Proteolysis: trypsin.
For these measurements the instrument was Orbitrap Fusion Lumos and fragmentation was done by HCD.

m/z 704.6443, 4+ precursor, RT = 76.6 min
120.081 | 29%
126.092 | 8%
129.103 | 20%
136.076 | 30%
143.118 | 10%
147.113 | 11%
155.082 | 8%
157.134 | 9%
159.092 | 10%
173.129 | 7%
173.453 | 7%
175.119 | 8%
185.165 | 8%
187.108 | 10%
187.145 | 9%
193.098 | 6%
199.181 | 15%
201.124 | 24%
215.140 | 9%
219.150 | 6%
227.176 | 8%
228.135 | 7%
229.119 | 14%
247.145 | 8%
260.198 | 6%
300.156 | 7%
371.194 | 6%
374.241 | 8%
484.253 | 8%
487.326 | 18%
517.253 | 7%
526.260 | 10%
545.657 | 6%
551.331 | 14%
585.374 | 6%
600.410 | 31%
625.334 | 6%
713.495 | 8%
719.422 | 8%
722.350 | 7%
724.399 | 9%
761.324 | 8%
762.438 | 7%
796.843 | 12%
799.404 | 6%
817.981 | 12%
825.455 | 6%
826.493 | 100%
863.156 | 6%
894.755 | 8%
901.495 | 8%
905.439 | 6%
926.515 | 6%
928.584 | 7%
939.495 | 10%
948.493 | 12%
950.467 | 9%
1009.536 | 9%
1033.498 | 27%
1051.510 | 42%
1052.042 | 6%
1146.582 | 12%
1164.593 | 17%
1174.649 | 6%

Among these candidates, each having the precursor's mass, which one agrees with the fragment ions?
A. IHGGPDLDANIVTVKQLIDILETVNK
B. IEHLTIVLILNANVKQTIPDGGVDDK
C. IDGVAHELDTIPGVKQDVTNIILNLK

Answer: C
The matched b and y ions number 2 for A, 3 for B and 18 for C.

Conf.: 99%
Fragment annotation: 826.493 is y(15)²⁺; 1051.510 is b(10); 600.410 is y(5); 1033.498 is b(10)-H2O; 201.124 is a(2); 129.103 is y(1)-H2O; 487.326 is y(4); 1164.593 is b(11); 199.181 is int II-CO; 229.119 is b(2); 551.331 is y(15)³⁺; 1146.582 is b(11)-H2O; 817.981 is y(15)-NH3²⁺; 147.113 is y(1); 526.260 is b(10)²⁺; 187.145 is int TI-CO; 950.467 is b(9); 215.140 is int TI; 374.241 is y(3); 713.495 is y(6); 227.176 is int II; 155.082 is int PG; 901.495 is y(25)³⁺; 722.350 is b(7); 517.253 is b(10)-H2O²⁺; 928.584 is y(8); 228.135 is int NI; 1052.042 is b(20)²⁺; 863.156 is y(24)³⁺; 625.334 is int PGVKQD; 260.198 is y(2)